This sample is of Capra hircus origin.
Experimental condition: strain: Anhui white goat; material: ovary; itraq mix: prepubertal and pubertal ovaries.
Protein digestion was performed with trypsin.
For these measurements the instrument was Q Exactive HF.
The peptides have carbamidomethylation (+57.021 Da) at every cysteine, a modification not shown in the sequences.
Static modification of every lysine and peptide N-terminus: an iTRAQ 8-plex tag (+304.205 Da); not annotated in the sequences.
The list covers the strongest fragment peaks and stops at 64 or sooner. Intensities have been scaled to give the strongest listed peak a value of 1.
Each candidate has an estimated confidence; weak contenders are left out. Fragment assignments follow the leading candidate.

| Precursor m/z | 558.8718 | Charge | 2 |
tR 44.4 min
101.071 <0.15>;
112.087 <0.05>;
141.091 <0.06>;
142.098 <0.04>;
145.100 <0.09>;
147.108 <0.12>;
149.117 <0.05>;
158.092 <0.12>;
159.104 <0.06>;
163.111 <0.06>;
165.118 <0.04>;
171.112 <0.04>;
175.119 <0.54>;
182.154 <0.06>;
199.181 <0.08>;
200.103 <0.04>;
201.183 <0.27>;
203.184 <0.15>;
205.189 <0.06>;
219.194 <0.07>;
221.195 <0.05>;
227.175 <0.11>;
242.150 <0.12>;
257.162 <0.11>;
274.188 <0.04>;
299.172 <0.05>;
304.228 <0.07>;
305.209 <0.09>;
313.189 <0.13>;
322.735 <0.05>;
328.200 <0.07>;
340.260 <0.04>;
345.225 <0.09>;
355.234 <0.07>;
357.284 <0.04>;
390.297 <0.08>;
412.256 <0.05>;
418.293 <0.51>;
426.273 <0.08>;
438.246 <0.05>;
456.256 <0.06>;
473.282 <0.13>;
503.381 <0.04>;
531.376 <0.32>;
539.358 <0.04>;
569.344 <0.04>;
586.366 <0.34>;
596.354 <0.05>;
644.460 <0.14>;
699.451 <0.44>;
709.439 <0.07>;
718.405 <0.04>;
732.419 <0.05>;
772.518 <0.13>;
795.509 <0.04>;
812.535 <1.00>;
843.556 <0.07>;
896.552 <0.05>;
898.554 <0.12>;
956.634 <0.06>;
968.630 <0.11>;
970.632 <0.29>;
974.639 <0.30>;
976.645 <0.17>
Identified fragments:
| m/z | ion |
|---|---|
| 175.119 | y1 +R |
| 274.188 | y2 +V |
| 345.225 | y3 +A |
| 473.282 | y4 +Q |
| 586.366 | y5 +L |
| 699.451 | y6 +I |
| 418.293 | b1 +L |
| 531.376 | b2 +I |
| 644.460 | b3 +L |
| 772.518 | b4 +Q |
| 843.556 | b5 +A |
| 158.092 | y1-NH3 |
| 257.162 | y2-NH3 |
| 328.200 | y3-NH3 |
| 456.256 | y4-NH3 |
| 569.344 | y5-NH3 |
| 390.297 | a1 |
| 503.381 | a2 |
| 171.112 | int(AV) |
| 199.181 | int(IL-CO) |
| 200.103 | int(QA) |
| 227.175 | int(IL) |
| 242.150 | int(LQ) |
| 299.172 | int(QAV) |
| 355.234 | int(ILQ) |
| 412.256 | int(LQAV) |
| 426.273 | int(ILQA) |
| 101.071 | imm Q |
| 112.087 | imm R-NH3 |
Possible peptides:
#1 LILQAVR	possible, 50%
#2 LLLQAVR	possible, 50%
Neutral mass: 1115.729 Da